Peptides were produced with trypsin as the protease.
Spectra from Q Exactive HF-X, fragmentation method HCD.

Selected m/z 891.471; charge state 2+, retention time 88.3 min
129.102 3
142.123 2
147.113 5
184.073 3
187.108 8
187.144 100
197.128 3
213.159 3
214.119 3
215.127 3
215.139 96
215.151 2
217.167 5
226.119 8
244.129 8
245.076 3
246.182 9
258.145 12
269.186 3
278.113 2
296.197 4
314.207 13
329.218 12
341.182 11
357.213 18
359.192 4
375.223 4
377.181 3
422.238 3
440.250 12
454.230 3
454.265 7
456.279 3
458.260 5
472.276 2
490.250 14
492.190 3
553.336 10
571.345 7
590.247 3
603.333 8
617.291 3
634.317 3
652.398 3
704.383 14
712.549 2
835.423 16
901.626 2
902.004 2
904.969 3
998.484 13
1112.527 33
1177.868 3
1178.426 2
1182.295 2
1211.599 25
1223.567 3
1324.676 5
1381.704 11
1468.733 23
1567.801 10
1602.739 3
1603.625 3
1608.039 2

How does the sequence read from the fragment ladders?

With a charge of 2+, the precursor at m/z 891.471 amounts to 1780.927 Da as a neutral molecule.

Reading from the C-terminal end, the y series starts at water plus a proton (19.018):
y1 147.113: +128.095 = K
y2 246.182: +99.069 = V
y3 375.223: +129.041 = E
y4 490.250: +115.027 = D
y5 603.333: +113.083 = L/I
y6 704.383: +101.050 = T
y7 835.423: +131.040 = M
y8 998.484: +163.061 = Y
y9 1112.527: +114.043 = N
y10 1211.599: +99.072 = V
y11 1324.676: +113.077 = L/I
y12 1381.704: +57.028 = G
y13 1468.733: +87.029 = S
y14 1567.801: +99.068 = V
From: last y ion; to: whole peptide (MH+); difference: 214.13 = possibly L/I + T

Stepping through the b ions from the N-terminus, beginning from a proton (1.007):
b2 215.139: +214.132 = possibly L/I + T
b3 314.207: +99.068 = V
b5 458.260: +144.053 = possibly G + S
b6 571.345: +113.085 = L/I

That gives [214.132 Da]VSGLVNYMTLDEVK; these steps do not settle the rest. Any L could be I.

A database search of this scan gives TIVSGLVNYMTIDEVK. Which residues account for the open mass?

214.132: TI, 214.132 by calculation
Total: 1780.928 Da calculated, 1780.927 Da from the precursor.

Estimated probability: 99%
Labelled peaks:
147.113 → y1+
246.182 → y2+
375.223 → y3+
490.250 → y4+
603.333 → y5+
704.383 → y6+
835.423 → y7+
998.484 → y8+
1112.527 → y9+
1211.599 → y10+
1324.676 → y11+
1381.704 → y12+
1468.733 → y13+
1567.801 → y14+
215.139 → b2+
314.207 → b3+
458.260 → b5+
571.345 → b6+
129.102 → y1-H2O+
357.213 → y3-H2O+
197.128 → b2-H2O+
296.197 → b3-H2O+
440.250 → b5-H2O+
553.336 → b6-H2O+
652.398 → b7-H2O+
187.144 → a2+
187.108 → internal-VS
213.159 → internal-IV
214.119 → internal-VN
226.119 → internal-VSG-H2O
244.129 → internal-VSG
245.076 → internal-DE
258.145 → internal-SGL
278.113 → internal-NY
377.181 → internal-VNY